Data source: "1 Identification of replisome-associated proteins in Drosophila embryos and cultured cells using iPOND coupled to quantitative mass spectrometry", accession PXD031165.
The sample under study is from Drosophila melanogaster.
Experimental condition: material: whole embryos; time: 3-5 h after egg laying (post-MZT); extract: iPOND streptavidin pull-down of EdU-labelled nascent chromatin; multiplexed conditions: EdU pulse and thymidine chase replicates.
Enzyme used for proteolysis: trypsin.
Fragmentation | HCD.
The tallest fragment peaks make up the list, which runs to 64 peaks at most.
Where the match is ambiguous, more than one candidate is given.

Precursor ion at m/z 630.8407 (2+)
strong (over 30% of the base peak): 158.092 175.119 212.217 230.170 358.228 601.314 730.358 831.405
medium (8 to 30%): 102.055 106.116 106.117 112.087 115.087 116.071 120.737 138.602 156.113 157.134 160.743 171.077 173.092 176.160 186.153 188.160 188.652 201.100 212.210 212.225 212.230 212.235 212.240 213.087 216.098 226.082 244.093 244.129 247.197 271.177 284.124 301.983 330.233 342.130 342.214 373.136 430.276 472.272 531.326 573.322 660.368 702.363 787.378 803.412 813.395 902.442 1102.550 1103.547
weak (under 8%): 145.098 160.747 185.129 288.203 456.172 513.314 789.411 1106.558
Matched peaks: 175.119 (y1), 288.203 (y2), 430.276 (y4), 531.326 (y5), 660.368 (y6), 789.411 (y7), 358.228 (b1), 472.272 (b2), 601.314 (b3), 730.358 (b4), 831.405 (b5), 902.442 (b6), 158.092 (y1-NH3), 271.177 (y2-NH3), 342.214 (y3-NH3), 513.314 (y5-H2O), 813.395 (b5-H2O), 330.233 (a1), 573.322 (a3), 702.363 (a4), 803.412 (a5), 145.098 (int TA-CO), 157.134 (int AL-CO), 173.092 (int TA), 185.129 (int AL), 216.098 (int NE-CO), 226.082 (int NE-H2O), 244.093 (int NE), 244.129 (int TAA), 373.136 (int NEE), 102.055 (immonium E), 112.087 (immonium R-NH3), 230.170 (tag ion)
Assignment: [TMT6plex]-QNEETAALR, 0.99
Modifications: a TMT 6/10/11-plex tag on the N-terminus; Calculated mass: 1259.6673 Da; Error: -0.3 ppm; Measured neutral mass: 1259.667 Da